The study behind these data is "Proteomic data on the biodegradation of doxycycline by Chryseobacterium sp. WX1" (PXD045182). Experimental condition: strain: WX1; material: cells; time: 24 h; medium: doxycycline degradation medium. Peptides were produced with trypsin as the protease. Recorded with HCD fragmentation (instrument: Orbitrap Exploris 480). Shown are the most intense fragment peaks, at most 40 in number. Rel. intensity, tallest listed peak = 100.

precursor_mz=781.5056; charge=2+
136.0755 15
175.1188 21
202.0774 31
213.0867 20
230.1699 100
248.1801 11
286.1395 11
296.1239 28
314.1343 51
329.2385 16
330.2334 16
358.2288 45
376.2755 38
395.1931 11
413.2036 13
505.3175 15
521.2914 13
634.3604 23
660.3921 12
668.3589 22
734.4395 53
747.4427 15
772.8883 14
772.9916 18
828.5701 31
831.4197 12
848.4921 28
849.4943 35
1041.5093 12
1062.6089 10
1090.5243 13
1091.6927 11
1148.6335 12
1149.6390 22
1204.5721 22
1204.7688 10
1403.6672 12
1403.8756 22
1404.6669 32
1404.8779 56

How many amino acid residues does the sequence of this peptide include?
Length: 7 residues.

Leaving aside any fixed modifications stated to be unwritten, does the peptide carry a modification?
Yes, the peptide carries a TMT 6/10/11-plex tag on the N-terminus, a TMT 6/10/11-plex tag on K3 and a TMT 6/10/11-plex tag on K7.

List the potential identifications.
(tmt)-QIK(tmt)PNFK(tmt) (confidence 0.95)

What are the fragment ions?
230.17: whole tag, 734.44: y4, 358.23: b1, 376.28: y1, 828.57: b3, 772.99: p-NH3++, 330.23: a1, 1091.69: y5

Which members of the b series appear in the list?
b1 and b3.

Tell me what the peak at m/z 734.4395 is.
The ion at m/z 734.4395 is y4, corresponding to the last 4 residues (PNFK), charge 1+.